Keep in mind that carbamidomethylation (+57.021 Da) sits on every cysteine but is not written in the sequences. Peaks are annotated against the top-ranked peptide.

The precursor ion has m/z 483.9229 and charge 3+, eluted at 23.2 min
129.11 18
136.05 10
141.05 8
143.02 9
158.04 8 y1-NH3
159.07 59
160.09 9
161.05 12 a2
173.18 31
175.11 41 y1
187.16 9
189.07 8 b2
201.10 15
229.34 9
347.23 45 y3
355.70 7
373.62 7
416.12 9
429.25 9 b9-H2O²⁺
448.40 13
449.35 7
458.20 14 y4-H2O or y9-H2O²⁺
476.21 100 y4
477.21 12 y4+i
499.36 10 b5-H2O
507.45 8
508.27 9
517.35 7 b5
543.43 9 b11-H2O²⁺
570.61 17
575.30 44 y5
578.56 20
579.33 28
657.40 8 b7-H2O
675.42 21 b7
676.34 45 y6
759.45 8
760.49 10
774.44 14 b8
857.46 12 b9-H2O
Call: TSTKVTGVTVEGDR, 0.99
Precursor mass error: -0.1 ppm | Intensity explained: 56% | Bonds covered: 8 of 13 | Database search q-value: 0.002 | Precursor neutral mass: 1448.747 Da

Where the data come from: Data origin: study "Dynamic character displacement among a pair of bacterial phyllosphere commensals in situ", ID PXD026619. Species in the dataset: Rhizobium sp. Leaf68 and Sphingomonas sp. Leaf257. The protease here was trypsin. Mass spectrometer: Orbitrap Fusion. Fragmentation method: HCD. MS2 resolution: low (0.5 m/z tolerance).